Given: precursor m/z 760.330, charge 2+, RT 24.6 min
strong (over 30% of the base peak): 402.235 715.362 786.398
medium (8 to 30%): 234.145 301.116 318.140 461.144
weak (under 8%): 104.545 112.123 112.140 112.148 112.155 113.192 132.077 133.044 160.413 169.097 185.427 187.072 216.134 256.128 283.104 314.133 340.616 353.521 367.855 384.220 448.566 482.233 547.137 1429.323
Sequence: ADNC(cam)C(cam)IAPSEPASK [0.99]
Modifications: carbamidomethylation on C4 and carbamidomethylation on C5
Monoisotopic mass: 1518.6443 Da
Intensity explained: 79%
Bond coverage: 7 of 13
Neutral mass: 1518.645 Da
Order not shown by the fragments: A1-D2, C5-I6, P8-E10, P11-A12, S13-K14
Explained peaks:
- 402.235: y4
- 715.362: y7
- 786.398: y8
- 234.145: y2
- 301.116: b3
- 461.144: b4
- 256.128: int APS
- 187.072: b2
- 216.134: y2-H2O
- 133.044: imm(C(cam))
- 169.097: int AP
- 283.104: b3-H2O
- 314.133: int PSE
- 384.220: y4-H2O

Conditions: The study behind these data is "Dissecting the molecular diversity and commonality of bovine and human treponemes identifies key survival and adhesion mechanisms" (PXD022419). Conditions of this sample: organism: Treponema pedis; material: cell pellet. Peptides were generated by digestion with trypsin. What were the spectra measured on? Q Exactive.